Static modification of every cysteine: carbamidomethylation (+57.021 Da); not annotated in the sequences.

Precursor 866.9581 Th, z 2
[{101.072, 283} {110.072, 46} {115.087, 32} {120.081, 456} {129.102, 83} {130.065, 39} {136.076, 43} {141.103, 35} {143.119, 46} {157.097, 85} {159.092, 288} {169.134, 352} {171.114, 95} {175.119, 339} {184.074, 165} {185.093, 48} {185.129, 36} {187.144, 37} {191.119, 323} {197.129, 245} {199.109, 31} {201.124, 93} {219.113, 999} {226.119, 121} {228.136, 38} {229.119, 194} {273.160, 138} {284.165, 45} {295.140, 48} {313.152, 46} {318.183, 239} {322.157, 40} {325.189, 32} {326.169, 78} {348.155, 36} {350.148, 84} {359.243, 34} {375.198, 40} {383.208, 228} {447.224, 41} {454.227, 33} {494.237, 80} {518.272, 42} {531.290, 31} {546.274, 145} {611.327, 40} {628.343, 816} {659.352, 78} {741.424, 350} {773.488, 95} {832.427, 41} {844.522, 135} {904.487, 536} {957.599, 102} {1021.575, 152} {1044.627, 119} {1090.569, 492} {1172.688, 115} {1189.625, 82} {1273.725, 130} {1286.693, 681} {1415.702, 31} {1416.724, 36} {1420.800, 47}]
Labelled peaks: 175.12 -> y1 +R | 375.20 -> y3 +AE | 531.29 -> y5 +GV | 628.34 -> y6 +P | 741.42 -> y7 +L | 904.49 -> y8 +Y | 1090.57 -> y9 +W | 1189.63 -> y10 +V | 1286.69 -> y11 +P | 219.11 -> b2 +FA | 318.18 -> b3 +V | 447.22 -> b4 +E | 191.12 -> a2 | 129.10 -> int GV-CO | 143.12 -> int AV-CO | 157.10 -> int GV | 169.13 -> int PV-CO | 171.11 -> int AV | 197.13 -> int PV | 201.12 -> int VE-CO | 228.14 -> int GVA | 229.12 -> int VE | 322.16 -> int WY-CO | 325.19 -> int PGVA | 326.17 -> int VEP | 350.15 -> int WY | 383.21 -> int PVW | 454.23 -> int PGVAE | 546.27 -> int PVWY | 659.35 -> int PVWYL | 120.08 -> imm(F) | 136.08 -> imm(Y) | 159.09 -> imm(W)
Possible identities:
  FAVEPVWYLPGVAER	0.99
Modified residues: none
Molecular formula: C84H121N19O21
Precursor mass error: +1.8 ppm
Backbone bonds with an ion: 11 of 14
From protein: GTP cyclohydrolase II (rib-3, V5ILK6)
Position in protein: 256-270

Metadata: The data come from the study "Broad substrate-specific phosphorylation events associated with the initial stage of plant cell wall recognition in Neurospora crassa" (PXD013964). This one is from Neurospora crassa. Sample conditions: strain: FGSC 2489; genotype: wild type; medium: Vogel's salts, pre-grown on 2% sucrose; treatment: cellobiose; dose: 0.5%; time: 2 minute. Enzymatic digestion was performed using trypsin. Acquisition instrument: Q Exactive.